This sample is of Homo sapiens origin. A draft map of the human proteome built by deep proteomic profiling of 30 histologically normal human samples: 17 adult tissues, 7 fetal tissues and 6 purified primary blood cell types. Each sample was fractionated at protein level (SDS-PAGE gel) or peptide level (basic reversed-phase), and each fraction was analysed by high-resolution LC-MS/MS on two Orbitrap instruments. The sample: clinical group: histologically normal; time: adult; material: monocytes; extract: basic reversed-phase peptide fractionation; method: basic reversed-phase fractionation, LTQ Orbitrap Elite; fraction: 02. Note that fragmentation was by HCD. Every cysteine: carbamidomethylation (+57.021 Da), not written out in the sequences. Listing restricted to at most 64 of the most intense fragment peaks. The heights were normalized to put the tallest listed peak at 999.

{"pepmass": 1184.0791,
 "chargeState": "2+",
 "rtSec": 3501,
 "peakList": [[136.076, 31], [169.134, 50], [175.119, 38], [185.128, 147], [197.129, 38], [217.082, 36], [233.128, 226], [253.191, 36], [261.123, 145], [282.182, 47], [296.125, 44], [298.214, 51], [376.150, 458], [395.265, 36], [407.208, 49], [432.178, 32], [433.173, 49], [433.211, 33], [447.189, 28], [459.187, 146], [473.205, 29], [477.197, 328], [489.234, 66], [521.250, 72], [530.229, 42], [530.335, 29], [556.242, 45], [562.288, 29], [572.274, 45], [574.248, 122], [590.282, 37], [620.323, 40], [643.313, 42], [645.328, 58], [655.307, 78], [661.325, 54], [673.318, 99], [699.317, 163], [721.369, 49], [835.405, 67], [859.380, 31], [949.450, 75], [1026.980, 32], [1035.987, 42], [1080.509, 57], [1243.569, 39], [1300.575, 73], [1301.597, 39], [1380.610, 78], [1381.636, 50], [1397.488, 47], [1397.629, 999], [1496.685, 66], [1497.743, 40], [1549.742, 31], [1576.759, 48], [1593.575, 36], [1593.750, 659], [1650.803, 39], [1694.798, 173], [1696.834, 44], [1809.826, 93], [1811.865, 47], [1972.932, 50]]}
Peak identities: 175.119 [y1 +R] | 407.208 [y3 +TM] | 521.250 [y4 +N] | 620.323 [y5 +V] | 721.369 [y6 +T] | 835.405 [y7 +N] | 949.450 [y8 +N] | 1300.575 [y11 +GYM] | 1397.629 [y12 +P] | 699.317 [y12 2+] | 1496.685 [y13 +V] | 1593.750 [y14 +P] | 1694.798 [y15 +T] | 1809.826 [y16 +D] | 185.128 [b2 +LA] | 298.214 [b3 +L] | 395.265 [b4 +P] | 1380.610 [y12-NH3] | 169.134 [internal PV-CO] | 197.129 [internal PV] | 217.082 [internal DT] | 233.128 [internal PY-CO] | 261.123 [internal PY] | 282.182 [internal ALP] | 376.150 [internal PYD] | 477.197 [internal PYDT] | 489.234 [internal LPYD] | 574.248 [internal PYDTP] | 673.318 [internal PYDTPV] | 136.076 [imm Y]
Interpretation: LALPYDTPVPGYMNNTVNTMR (0.99)
Modifications: none
Elemental formula: C104H163N27O32S2
Mass error: +1.6 ppm
Bonds covered: 16 of 20
Source protein: Glycogen phosphorylase, liver form (PYGL, P06737)
Protein positions: 223-243
Protein's organism: Homo sapiens
Neutral mass: 2366.144 Da